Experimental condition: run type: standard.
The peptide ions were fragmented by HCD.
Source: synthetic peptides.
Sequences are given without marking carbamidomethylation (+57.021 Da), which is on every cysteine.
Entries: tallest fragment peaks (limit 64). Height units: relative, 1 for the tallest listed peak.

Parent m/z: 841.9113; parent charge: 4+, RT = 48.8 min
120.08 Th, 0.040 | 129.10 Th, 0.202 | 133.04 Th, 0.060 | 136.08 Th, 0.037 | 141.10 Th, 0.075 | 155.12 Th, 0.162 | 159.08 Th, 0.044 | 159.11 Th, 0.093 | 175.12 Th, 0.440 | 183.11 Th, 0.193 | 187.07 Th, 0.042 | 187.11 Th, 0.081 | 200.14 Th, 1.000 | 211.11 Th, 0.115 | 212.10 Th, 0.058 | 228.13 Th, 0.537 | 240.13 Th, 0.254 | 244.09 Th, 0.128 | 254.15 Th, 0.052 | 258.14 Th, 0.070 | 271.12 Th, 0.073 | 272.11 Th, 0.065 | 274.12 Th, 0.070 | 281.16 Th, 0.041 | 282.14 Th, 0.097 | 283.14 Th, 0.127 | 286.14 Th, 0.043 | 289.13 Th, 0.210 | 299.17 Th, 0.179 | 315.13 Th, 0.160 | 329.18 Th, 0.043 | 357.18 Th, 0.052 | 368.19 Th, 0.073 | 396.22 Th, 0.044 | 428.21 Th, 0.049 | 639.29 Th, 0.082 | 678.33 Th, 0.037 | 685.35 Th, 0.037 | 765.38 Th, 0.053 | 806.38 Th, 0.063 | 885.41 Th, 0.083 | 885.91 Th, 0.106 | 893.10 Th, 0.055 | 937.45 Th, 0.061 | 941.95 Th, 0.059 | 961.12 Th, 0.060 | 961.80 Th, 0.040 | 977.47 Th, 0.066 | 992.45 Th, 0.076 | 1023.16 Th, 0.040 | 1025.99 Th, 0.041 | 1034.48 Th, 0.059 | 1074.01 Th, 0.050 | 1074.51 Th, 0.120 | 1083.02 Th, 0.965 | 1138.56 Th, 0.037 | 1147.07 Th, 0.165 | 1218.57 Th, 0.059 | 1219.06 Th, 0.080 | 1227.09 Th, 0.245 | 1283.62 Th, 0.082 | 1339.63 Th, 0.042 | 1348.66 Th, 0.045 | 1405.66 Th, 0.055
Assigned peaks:
y1 +R 175.12
y5 678.33
y6 +Q 806.38
y8 +GE 992.45
y10(2+) +ER 639.29
y14(2+) 885.41
y15(2+) +L 941.95
y16(2+) +A 977.47
y17(2+) +N 1034.48
y18(2+) +P 1083.02
y19(2+) +K 1147.07
y20(2+) +C 1227.09
y21(2+) +L 1283.62
b2 +NL 228.13
b3 +A 299.17
y17-NH3(2+) 1025.99
y18-H2O(2+) 1074.01
y18-NH3(2+) 1074.51
y19-NH3(2+) 1138.56
y20-NH3(2+) 1218.57
b2-NH3 211.11
b3-H2O 281.16
b3-NH3 282.14
b4-H2O 368.19
a2 200.14
int AS 159.08
int SV-CO 159.11
int AD 187.07
int SV 187.11
int PN 212.10
int ASV-H2O 240.13
int DQ 244.09
int ASV 258.14
int LC 274.12
int PNA 283.14
int VAD 286.14
int CK 289.13
int ADQ 315.13
int ASVA 329.18
int DQL 357.18
int PNAL 396.22
int ADQL 428.21
C(cam) immonium 133.04
Y immonium 136.08
y14(2+)+i 885.91
Peptide call: NLASVADQLCKPNALSYLEERGEQWTTDR
Match probability: 0.99
Monoisotopic mass: 3363.6154 Da | Error: +0.2 ppm | Stretches of unproven order: N1-L2, S4-Q8, S16-E19, E20-R21, G22-E23, W25-D28